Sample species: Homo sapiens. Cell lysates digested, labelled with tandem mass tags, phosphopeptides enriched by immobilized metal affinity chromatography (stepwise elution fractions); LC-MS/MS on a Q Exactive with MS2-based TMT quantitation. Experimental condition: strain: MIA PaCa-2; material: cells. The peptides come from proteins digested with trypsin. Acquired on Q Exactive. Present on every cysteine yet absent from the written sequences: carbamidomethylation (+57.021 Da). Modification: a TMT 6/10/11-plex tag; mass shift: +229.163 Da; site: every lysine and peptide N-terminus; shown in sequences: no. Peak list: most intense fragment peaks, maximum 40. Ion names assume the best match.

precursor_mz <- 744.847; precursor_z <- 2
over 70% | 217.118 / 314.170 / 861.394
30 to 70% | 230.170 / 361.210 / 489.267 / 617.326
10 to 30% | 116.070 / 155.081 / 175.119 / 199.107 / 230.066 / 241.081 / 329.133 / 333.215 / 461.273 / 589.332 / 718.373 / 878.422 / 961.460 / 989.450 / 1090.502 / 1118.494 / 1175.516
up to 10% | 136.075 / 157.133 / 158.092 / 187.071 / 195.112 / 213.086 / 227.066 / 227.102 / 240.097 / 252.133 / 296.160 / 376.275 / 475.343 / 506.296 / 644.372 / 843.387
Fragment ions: int. GP at 155.081; int. EG at 187.071; int. PP at 195.112; y2-H2O at 199.107; y2 at 217.118; cleaved tag at 230.170; int. GPP at 252.133; y3-H2O at 296.160; y3 at 314.170; a1 at 333.215; b1 at 361.210; a2 at 461.273; b2 at 489.267; a3 at 589.332; b3 at 617.326; b5-H2O at 843.387; b5 at 861.394; a6 at 961.460; b6 at 989.450; a7 at 1090.502; b7 at 1118.494; b8 at 1175.516
Peptide matches: {"MQQEDQEGPPT": "99%"}
Mods: only the fixed ones
Molecular formula: C58[13C]4H98N15[15N]O24S
Theoretical neutral mass: 1487.6765 Da
Share of listed intensity explained: 78%
From protein: DnaJ homolog subfamily C member 17 (DNAJC17, Q9NVM6)
Position in protein: 294-304
Protein's organism: Homo sapiens
Measured neutral mass: 1487.679 Da
Order not shown by the fragments: E4-D5, P10-T11